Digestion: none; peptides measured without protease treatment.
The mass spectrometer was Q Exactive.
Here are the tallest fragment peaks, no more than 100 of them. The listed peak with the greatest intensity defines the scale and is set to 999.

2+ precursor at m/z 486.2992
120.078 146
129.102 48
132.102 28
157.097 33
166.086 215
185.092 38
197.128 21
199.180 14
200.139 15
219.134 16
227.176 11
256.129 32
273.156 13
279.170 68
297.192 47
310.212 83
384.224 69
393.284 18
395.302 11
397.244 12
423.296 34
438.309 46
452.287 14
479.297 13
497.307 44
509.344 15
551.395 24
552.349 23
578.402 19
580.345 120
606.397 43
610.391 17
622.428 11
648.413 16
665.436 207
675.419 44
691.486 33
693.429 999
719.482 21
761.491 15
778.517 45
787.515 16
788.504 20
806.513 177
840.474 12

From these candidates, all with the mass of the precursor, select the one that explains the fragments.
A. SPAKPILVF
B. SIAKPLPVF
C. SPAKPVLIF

The answer is C. The number of matched b and y ions is 6 for A, 4 for B and 9 for C.

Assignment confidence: 99%
Annotation:
y1 166.086
y2 279.170
y7 787.515
b2 185.092
b3 256.129
b4 384.224
b6 580.345
b7 693.429
b8 806.513
b7-H2O 675.419
b8-H2O 788.504
a2 157.097
a6 552.349
a7 665.436
a8 778.517
internal PV 197.128
internal LI-CO 199.180
internal AK 200.139
internal LI 227.176
internal PAK 297.192
internal PVL 310.212
internal PVLI 423.296
internal KPVL 438.309
internal PAKPVL 606.397
imm(F) 120.078